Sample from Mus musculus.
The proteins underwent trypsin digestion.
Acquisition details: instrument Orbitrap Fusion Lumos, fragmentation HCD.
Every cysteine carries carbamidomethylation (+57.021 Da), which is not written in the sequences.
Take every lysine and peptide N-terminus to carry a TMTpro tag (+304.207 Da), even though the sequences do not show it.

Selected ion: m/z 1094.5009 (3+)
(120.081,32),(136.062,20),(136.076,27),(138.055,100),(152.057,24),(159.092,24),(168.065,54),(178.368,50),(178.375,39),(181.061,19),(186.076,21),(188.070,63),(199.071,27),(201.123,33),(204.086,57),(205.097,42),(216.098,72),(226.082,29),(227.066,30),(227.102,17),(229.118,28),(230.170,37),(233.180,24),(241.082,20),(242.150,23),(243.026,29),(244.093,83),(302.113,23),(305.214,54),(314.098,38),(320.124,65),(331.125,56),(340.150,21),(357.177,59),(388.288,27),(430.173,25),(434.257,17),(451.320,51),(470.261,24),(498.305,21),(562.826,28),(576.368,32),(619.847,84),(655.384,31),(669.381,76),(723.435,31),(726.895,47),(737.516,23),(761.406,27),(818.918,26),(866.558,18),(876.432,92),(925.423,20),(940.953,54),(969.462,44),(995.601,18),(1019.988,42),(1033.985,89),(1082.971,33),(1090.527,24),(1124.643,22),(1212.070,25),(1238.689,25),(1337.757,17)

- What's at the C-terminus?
  W, tryptophan.

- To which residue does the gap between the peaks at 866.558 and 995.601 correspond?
  The gap comes to 129.043. The residue that fits is glutamate (E), residue mass 129.043.

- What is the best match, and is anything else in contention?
  KEEENVDS(+79.97)DDEGELQDLLSQDW
Probability: 0.99
Close rivals: nothing close

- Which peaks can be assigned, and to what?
  W immonium 159.092, int. LS 201.123, y1 205.097, int. SQ 216.098, int. EN-H2O 226.082, int. DL 229.118, int. LQ 242.150, int. EN 244.093, y2-H2O 302.113, whole tag 305.214, y2 320.124, int. SQD 331.125, int. LQD 357.177, y3-H2O 430.173, int. LQDL 470.261, b3^2+ 498.305, b4^2+ 562.826, b5^2+ 619.847, b6^2+ 669.381, b7^2+ 726.895, b1 737.516, b8-H3PO4^2+ 761.406, b9-H3PO4^2+ 818.918, b2 866.558, b10-H3PO4^2+ 876.432, b10^2+ 925.423, b11-H3PO4^2+ 940.953, b12-H3PO4^2+ 969.462, b3 995.601, b13-H3PO4^2+ 1033.985, b13^2+ 1082.971, b14-H3PO4^2+ 1090.527, b4 1124.643, b16-H3PO4^2+ 1212.070, b5 1238.689, b6 1337.757

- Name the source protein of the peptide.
  Zinc finger protein 830 (Znf830, Q8R1N0), residues 335 to 356; the same sequence is also encoded elsewhere (other genes: 1).

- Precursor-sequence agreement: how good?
  The theoretical value, m/z 1094.5004, yields a relative error of +0.5 ppm.

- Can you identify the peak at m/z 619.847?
  m/z 619.847 is due to b5^2+, that is, the first 5 residues (KEEEN), charge 2+.

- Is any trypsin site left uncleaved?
  Yes, 1; the enzyme did not cut after K1.